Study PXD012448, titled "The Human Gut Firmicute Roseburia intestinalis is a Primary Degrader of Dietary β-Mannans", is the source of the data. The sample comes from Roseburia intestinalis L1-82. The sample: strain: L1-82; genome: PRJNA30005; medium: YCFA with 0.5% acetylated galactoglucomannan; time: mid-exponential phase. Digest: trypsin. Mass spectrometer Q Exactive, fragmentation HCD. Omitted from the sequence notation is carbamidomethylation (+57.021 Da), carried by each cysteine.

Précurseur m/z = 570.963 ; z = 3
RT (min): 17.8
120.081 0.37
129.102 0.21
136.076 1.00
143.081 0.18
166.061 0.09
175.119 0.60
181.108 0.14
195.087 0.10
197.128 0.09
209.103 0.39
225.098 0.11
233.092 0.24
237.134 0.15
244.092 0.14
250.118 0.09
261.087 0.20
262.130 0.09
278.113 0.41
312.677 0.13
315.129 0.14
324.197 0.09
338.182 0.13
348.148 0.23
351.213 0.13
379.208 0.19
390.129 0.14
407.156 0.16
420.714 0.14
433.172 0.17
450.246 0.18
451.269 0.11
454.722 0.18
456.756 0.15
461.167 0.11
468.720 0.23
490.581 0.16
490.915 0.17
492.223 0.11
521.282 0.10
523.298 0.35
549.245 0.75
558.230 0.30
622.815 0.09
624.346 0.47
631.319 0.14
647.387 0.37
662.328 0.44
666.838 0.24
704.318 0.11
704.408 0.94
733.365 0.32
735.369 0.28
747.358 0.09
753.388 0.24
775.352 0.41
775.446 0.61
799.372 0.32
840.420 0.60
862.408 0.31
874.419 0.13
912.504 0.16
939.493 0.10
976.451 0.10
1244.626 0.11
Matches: {"AAVHAAYDHAGPVYLR": "99%"}
Modifications: none
Share of listed intensity explained: 40%
Backbone bonds with an ion: 11 of 15
Protein match: 1-deoxy-D-xylulose-5-phosphate synthase (dxs_1, C7GFA2)
Measured neutral mass: 1709.867 Da
Assignments: Y immonium (136.076), b2 (143.081), y1 (175.119), y5++ (324.197), a4 (351.213), b4 (379.208), b5 (450.246), y3 (451.269), y8++ (456.756), b9++ (468.720), y13+++ (490.581), y13+++ iso1 (490.915), b6 (521.282), y11++ (631.319), y5 (647.387), y12++ (666.838), y6 (704.408), y13++ (735.369), y7 (775.446), b8 (799.372), y8 (912.504)
Apparently also in the isolation window: GAFGHSFAVSETGKYR (3+, m/z 571.95): y2 (338.182), y4 (523.298), y5 (624.346), b7 (704.318), y6 (753.388), b8 (775.352), y7 (840.420), b9 (874.419), y8 (939.493), y11 (1244.626)